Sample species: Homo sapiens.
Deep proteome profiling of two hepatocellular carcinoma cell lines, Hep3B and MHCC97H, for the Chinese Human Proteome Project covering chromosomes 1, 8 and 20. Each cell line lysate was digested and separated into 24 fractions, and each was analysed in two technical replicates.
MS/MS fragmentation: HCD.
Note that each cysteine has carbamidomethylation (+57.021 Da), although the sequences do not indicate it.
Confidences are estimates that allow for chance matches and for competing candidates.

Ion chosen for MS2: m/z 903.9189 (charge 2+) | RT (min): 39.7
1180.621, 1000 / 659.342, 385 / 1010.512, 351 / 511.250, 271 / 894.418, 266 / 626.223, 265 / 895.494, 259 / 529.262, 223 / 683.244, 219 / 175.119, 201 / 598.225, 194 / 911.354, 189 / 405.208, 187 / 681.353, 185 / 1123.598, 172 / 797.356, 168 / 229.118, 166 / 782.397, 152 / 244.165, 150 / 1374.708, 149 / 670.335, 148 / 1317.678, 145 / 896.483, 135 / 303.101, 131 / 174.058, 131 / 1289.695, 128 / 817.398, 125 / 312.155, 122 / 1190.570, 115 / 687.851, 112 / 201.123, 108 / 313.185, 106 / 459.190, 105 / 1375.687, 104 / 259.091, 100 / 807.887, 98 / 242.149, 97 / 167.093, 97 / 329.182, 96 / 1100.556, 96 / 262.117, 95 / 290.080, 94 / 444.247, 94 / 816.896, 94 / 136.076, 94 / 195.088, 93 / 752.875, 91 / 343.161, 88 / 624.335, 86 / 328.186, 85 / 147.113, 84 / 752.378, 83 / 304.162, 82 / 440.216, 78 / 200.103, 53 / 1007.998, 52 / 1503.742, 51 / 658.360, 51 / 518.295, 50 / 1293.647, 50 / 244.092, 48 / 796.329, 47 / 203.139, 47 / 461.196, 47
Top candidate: (+43.01)-MEEGHGLDLTYITER, 99%
Molecular formula: C76H119N21O28S | Error: -1.2 ppm | Protein: Tensin-3 (TNS3, Q68CZ2) | Location: 1-15 | Species: Homo sapiens
Labelled peaks: 136.08 Y immonium, 167.09 internal-GH-28, 175.12 y1, 195.09 internal-GH, 201.12 internal-LD-28, 229.12 internal-LD, 259.09 internal-EE, 304.16 y2, 405.21 y3, 518.30 y4, 659.34 y11^2, 681.35 y5, 687.85 y12^2, 752.38 y13^2, 752.88 y13^2 iso1, 782.40 y6, 807.89 y14-18^2, 816.90 y14^2, 817.40 y14^2 iso1, 895.49 y7, 1010.51 y8, 1123.60 y9, 1180.62 y10, 1317.68 y11, 1374.71 y12, 1503.74 y13